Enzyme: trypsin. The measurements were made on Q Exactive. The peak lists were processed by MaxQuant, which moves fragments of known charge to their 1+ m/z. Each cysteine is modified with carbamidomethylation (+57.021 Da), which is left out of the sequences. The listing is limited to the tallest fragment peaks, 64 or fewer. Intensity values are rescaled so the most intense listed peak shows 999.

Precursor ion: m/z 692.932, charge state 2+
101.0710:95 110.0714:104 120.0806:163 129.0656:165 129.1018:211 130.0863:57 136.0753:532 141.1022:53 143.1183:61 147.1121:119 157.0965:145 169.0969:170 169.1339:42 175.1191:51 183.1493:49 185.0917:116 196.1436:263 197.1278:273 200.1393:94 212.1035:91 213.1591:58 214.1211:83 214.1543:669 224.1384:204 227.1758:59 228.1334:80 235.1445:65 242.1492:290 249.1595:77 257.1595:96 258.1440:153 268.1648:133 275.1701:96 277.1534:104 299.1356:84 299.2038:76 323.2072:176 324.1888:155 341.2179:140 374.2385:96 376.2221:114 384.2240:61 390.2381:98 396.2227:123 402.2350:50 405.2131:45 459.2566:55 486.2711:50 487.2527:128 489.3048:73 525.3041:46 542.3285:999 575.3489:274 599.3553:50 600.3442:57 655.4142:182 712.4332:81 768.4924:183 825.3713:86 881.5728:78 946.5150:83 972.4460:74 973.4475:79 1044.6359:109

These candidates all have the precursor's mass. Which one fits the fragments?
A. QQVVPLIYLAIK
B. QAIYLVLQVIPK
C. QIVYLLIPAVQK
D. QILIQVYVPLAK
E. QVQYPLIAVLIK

C.

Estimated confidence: 0.99
Fragment matches:
101.0710,a1
129.1018,y1-H2O
130.0863,y1-NH3
136.0753,immonium Y
141.1022,internal PA-CO
147.1121,y1
169.0969,internal PA
200.1393,internal VQ-CO
213.1591,internal IV
214.1543,a2
224.1384,b2-H2O
227.1758,internal LL
228.1334,internal VQ
242.1492,b2
249.1595,internal YL-CO
257.1595,y2-H2O
258.1440,y2-NH3
268.1648,internal PAV
275.1701,y2
277.1534,internal YL
323.2072,b3-H2O
324.1888,b3-NH3
341.2179,b3
374.2385,y3
376.2221,internal IVY
390.2381,internal YLL
396.2227,internal PAVQ
486.2711,b4-H2O
487.2527,b4-NH3
489.3048,internal IVYL
525.3041,y5-NH3
542.3285,y5
599.3553,b5-H2O
600.3442,b5-NH3
655.4142,y6
712.4332,b6-H2O
768.4924,y7
881.5728,y8
1044.6359,y9